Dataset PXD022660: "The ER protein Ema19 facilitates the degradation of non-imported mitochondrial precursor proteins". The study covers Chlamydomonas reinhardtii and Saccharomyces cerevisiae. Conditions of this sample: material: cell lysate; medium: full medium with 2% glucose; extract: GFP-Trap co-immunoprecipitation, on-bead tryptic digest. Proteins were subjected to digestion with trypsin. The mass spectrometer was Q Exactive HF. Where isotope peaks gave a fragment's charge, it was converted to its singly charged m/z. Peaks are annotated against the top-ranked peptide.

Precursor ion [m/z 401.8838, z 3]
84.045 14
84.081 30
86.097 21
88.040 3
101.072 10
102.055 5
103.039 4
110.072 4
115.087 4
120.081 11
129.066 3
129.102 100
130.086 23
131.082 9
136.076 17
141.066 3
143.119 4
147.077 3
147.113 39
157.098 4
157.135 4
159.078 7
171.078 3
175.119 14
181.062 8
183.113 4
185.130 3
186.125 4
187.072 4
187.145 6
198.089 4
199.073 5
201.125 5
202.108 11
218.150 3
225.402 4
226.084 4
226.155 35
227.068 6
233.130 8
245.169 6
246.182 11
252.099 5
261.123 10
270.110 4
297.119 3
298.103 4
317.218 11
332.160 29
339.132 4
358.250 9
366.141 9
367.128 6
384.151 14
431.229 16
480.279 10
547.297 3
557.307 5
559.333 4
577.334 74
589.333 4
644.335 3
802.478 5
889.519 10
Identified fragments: {"147.113": "y1 +K", "246.182": "y2 +V", "317.218": "y3 +A", "480.279": "y4 +Y", "577.334": "y5 +P", "802.478": "y7 +PK", "889.519": "y8 +S", "129.102": "y1-H2O", "130.086": "y1-NH3", "226.084": "b2-H2O", "227.068": "b2-NH3", "297.119": "b3-H2O", "298.103": "b3-NH3", "384.151": "b4-H2O", "101.072": "a1", "332.160": "int(PYA)", "431.229": "int(PYAV)", "557.307": "int(PKPYA)", "84.045": "imm Q-NH3", "84.081": "imm K-NH3", "88.040": "imm D", "136.076": "imm Y"}
Best hit: QDASPKPYAVK - confident, 99%
Mods: none; Chemical formula: C54H86N14O17; Monoisotopic mass: 1202.6295 Da; Error: +0.0 ppm; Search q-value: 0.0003; Measured neutral mass: 1202.630 Da; Order taken from the database: Q1-A3, P5-K6